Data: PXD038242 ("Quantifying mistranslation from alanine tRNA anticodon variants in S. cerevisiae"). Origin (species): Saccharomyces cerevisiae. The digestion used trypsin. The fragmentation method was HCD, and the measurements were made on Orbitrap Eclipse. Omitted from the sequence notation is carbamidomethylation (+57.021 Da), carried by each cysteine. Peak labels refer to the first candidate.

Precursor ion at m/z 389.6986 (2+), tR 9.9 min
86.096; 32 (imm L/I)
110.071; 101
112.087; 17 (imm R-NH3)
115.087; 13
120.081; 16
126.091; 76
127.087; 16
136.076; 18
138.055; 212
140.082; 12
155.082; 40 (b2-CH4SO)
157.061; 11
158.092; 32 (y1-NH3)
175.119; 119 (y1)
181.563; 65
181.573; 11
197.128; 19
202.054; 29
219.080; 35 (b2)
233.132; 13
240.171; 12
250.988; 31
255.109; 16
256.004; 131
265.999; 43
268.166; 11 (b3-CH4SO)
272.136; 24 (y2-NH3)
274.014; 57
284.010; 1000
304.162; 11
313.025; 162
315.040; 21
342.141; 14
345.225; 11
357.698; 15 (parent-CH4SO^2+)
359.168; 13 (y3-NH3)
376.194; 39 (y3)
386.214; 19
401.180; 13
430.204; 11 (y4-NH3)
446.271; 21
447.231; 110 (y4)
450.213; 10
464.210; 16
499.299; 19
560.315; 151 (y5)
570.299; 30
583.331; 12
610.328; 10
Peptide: AM[+15.9949]LASNR
Probability: 0.98
Modifications: oxidation on M2
Chemical formula: C30H55N11O11S
Calculated monoisotopic mass: 777.3803 Da
Precursor mass error: +3.0 ppm
Intensity explained: 22%
From protein: Protein transport protein SEC61 (SEC61, P32915)
Position in protein: 68-74
Taxon: Saccharomyces cerevisiae